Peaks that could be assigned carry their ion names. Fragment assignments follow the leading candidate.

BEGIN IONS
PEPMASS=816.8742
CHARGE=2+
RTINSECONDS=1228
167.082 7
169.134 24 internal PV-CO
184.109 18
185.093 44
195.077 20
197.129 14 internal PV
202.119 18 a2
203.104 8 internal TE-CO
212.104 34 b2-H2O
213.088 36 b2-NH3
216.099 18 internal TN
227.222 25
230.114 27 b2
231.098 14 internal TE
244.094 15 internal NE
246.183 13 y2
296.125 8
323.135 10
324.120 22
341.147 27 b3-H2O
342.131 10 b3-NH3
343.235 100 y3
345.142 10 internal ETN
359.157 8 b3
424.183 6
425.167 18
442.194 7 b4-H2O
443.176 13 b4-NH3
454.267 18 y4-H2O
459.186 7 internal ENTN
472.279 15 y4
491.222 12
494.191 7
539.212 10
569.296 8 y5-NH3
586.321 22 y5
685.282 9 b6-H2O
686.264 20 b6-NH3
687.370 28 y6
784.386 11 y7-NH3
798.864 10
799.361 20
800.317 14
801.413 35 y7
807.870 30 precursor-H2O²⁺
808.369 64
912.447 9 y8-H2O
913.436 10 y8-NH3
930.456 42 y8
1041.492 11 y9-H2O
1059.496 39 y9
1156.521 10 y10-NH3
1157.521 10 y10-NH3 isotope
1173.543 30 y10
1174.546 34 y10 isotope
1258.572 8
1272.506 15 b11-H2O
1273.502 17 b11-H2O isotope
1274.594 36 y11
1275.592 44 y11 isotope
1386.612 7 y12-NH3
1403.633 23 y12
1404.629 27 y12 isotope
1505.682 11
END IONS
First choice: QTETNEENTNEPVK
Probability: 99%
Lower-ranked matches: none
Elemental formula: C65H105N19O30; Theoretical neutral mass: 1631.7275 Da; Mass error: +3.9 ppm; Explained intensity: 74%; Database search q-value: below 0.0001; Protein's organism: Danio rerio; Neutral mass: 1631.734 Da; Residues the ladder does not order: Q1-T2, V13-K14

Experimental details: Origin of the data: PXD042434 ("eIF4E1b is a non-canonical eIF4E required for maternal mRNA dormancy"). Organism of origin: Danio rerio. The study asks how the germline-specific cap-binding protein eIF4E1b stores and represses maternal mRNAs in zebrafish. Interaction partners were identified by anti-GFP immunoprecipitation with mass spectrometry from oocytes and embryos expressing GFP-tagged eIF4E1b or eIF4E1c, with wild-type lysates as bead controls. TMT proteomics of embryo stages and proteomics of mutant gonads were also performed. Digest: trypsin. Fragmentation technique: HCD.